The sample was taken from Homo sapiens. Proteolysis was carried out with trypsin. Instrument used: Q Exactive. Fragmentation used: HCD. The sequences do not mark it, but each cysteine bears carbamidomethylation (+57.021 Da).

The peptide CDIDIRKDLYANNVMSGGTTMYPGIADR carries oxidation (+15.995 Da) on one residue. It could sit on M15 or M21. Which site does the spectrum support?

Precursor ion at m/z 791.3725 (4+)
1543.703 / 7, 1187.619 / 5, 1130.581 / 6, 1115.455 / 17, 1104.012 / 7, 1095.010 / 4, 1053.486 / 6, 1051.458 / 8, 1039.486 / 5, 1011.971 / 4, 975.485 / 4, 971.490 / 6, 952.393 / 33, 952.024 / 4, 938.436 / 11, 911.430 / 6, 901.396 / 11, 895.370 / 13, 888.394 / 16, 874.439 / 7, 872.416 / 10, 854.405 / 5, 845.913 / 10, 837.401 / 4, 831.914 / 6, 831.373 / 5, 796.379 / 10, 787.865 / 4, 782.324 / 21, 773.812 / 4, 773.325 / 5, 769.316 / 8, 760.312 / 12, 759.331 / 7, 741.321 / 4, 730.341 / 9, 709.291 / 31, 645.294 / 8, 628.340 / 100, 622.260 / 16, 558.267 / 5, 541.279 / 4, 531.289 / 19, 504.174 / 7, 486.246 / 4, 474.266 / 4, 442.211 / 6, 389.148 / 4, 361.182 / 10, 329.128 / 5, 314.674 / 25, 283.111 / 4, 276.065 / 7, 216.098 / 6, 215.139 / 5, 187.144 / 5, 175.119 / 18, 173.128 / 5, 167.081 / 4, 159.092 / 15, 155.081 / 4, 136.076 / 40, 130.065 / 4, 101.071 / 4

b(15)^2+ at 911.430, y(8) at 938.436 and y(9) at 1039.486 will fit M21 but will not fit M15. Position of the modification: M21. Written out: CDIDIRKDLYANNVMSGGTTM[+15.9949]YPGIADR.

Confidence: firm
Identified fragments: 628.340 (y(6)), 136.076 (immonium Y), 314.674 (y(6)^2+), 531.289 (y(5)), 175.119 (y(1)), 938.436 (y(8)), 796.379 (b(13)^2+), 845.913 (b(14)^2+), 361.182 (y(3)), 276.065 (b(2)), 1104.012 (b(20)-H2O^2+), 874.439 (y(8)-CH4SO), 504.174 (b(4)), 1053.486 (b(19)-H2O^2+), 911.430 (b(15)^2+), 216.098 (internal-GGT), 1039.486 (y(9)), 474.266 (y(4)), 837.401 (b(14)-NH3^2+), 787.865 (b(13)-NH3^2+), 975.485 (y(9)-CH4SO), 1011.971 (b(18)^2+), 155.081 (internal-PG), 389.148 (b(3))